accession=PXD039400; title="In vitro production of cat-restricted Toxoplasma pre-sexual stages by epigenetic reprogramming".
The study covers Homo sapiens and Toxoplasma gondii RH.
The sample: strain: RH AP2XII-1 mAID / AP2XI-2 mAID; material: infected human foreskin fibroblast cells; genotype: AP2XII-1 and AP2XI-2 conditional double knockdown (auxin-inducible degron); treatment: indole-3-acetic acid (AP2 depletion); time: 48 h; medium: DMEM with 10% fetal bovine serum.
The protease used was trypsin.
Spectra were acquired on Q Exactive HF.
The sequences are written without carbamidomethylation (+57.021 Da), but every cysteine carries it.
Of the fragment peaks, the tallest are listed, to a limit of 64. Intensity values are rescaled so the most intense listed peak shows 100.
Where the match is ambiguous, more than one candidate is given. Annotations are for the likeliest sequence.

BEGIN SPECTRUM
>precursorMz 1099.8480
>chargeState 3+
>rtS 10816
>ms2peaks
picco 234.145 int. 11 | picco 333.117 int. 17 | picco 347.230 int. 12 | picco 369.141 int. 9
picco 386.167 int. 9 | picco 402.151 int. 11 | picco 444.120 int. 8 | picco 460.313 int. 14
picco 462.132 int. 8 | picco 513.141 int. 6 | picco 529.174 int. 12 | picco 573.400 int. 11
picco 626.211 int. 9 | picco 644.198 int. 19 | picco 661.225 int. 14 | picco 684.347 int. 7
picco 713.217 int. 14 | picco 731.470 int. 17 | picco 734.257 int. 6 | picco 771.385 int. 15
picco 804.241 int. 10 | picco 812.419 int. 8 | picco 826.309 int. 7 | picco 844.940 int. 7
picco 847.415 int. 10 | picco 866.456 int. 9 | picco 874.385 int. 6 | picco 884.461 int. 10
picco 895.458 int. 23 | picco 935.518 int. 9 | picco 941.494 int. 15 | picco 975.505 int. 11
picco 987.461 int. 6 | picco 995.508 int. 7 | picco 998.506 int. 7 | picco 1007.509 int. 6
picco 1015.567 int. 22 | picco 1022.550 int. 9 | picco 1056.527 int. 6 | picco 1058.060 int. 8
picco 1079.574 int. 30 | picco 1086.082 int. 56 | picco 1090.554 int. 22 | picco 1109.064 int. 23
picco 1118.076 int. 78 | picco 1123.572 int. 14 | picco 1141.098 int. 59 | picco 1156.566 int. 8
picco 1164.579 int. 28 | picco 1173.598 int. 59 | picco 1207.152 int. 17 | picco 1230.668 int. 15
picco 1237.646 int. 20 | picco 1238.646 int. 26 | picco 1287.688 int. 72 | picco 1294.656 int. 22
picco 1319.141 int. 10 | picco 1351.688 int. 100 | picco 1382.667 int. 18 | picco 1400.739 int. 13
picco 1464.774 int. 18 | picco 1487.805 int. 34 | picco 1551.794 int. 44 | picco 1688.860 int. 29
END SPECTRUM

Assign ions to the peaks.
{"y2+": 234.145, "y3+": 347.230, "b4-H2O+": 369.141, "y4+": 460.313, "EGCD internal": 462.132, "b5-H2O+": 529.174, "y5+": 573.400, "b6-H2O+": 644.198, "y7+": 731.470, "b7-H2O+": 804.241, "y18++": 844.940, "y19++": 895.458, "y9+": 935.518, "y21-NH3++": 1007.509, "y10+": 1022.550, "y11+": 1079.574, "y23-CH4SO++": 1086.082, "y23-H2O++": 1109.064, "y23++": 1118.076, "y24-NH3++": 1173.598, "y14-CH4SO+": 1230.668, "y13+": 1237.646, "y25++": 1238.646, "y15-CH4SO+": 1287.688, "y14+": 1294.656, "y15+": 1351.688, "y16+": 1464.774, "y17-CH4SO+": 1487.805, "y17+": 1551.794, "y18+": 1688.860}

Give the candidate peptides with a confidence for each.
  EAEGCDCLQGFQITHSLGGGTGSGM(+15.99)GTLLISK - very strong, 99%

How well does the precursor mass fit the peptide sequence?
Theoretical m/z = 1099.8443, thus error = +3.3 ppm.